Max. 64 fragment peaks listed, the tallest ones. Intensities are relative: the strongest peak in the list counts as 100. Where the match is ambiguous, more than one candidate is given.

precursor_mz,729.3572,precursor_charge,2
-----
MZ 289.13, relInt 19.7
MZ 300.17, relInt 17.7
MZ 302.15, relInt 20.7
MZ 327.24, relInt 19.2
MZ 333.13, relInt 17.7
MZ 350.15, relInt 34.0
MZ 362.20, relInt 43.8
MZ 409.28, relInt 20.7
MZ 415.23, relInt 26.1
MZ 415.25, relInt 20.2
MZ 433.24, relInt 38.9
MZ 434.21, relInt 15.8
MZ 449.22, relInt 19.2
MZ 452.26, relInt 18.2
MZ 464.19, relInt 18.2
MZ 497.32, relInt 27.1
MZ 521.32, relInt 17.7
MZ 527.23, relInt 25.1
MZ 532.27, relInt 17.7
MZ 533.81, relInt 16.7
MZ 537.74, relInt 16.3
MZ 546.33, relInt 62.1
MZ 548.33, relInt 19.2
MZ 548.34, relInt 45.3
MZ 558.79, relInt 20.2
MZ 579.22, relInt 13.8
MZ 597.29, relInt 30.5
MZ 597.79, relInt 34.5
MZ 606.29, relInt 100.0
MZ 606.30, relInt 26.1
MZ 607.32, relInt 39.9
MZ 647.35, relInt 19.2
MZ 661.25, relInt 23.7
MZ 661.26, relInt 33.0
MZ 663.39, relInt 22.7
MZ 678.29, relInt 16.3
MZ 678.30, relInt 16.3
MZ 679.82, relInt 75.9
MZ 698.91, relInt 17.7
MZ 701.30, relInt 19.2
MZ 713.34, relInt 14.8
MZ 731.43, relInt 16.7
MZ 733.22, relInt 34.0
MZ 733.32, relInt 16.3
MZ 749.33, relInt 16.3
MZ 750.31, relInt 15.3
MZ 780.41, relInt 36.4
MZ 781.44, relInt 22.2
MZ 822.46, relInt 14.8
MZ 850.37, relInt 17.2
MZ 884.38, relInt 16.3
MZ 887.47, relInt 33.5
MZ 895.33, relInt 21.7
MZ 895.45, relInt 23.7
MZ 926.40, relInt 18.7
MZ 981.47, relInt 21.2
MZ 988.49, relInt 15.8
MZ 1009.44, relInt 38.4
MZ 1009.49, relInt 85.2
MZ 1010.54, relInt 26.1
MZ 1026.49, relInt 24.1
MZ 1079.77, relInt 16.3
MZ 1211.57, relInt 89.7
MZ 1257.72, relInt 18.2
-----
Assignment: VFW[Oxidation]NDAYLAQSK
Confidence: highly likely, 90%
Modified residues: oxidation on W3 | Precursor mass error: +0.8 ppm | Share of listed intensity explained: 43% | Bonds covered: 9 of 11 | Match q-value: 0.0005 | Residues whose order the peaks leave open: Q10-K12
Interpreted peaks: {"362.20": "y3", "415.23": "y4-H2O", "433.24": "y4", "449.22": "b3", "464.19": "internal FW[Oxidation]N", "546.33": "y5", "579.22": "internal FW[Oxidation]ND", "597.29": "y10-H2O++", "597.79": "y10-H2O++ 13C", "606.29": "y10++", "661.26": "b5-NH3", "678.29": "b5", "679.82": "y11++", "749.33": "b6", "780.41": "y7", "895.45": "y8", "1009.49": "y9", "1211.57": "y10"}

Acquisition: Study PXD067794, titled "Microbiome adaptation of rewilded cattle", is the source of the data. Species of origin: Bos taurus. Experimental condition: material: feces; setting: rewilded free-ranging herd, forest and coastal foraging; extract: microbial cell protein, in-gel tryptic digest. The proteins underwent trypsin digestion. Note that the instrument was timsTOF Pro.